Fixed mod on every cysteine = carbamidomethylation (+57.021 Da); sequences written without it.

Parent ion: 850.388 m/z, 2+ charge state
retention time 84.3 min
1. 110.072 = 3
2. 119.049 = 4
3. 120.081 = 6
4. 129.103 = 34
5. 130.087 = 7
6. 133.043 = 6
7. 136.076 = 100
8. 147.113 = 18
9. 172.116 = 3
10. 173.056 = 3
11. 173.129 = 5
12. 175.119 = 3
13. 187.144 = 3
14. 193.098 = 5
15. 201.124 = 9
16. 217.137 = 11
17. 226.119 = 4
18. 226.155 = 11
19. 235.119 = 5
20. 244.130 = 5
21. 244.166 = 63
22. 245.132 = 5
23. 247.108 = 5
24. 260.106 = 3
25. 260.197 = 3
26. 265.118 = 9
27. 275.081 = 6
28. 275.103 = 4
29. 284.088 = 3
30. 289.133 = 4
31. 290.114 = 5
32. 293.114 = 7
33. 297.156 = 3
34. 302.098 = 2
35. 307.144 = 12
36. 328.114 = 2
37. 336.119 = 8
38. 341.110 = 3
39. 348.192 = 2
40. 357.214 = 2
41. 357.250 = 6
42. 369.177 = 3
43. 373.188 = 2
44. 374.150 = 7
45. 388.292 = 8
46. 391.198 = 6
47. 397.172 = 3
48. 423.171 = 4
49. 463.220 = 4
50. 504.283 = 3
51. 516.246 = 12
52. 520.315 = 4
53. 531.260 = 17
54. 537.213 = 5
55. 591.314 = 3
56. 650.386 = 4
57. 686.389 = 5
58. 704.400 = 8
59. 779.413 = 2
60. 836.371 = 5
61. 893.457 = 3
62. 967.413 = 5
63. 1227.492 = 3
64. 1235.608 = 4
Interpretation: DGYEGDGLNCVYIPK
Estimated confidence: 0.99
Could also be: none
Modifications: only the fixed ones | Share of listed intensity explained: 61% | Bond coverage: 9 of 14 | Protein: Nephronectin (Npnt, Q91V88) | Precursor neutral mass: 1698.761 Da | Residues whose order the peaks leave open: D1-G2, G5-L8, C10-V11
Explained peaks: 129.10: y1-18 | 130.09: y1-17 | 133.04: imm C(cam) | 136.08: imm Y | 147.11: y1 | 173.06: b2 | 226.16: y2-18 | 244.17: y2 | 260.11: internal CV | 265.12: internal YE-28 | 275.08: internal NC | 275.10: internal YE-18 | 284.09: internal EGD-18 | 293.11: internal YE | 302.10: internal EGD | 336.12: b3 | 357.25: y3 | 374.15: internal NCV | 423.17: internal CVY | 520.32: y4 | 537.21: internal NCVY | 779.41: y6 | 893.46: y7 | 1235.61: y11

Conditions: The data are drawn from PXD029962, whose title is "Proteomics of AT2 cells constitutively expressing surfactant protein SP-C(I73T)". The sample was prepared from Mus musculus. Proteins were digested with trypsin. The fragmentation method was HCD, and the measurements were made on Q Exactive HF.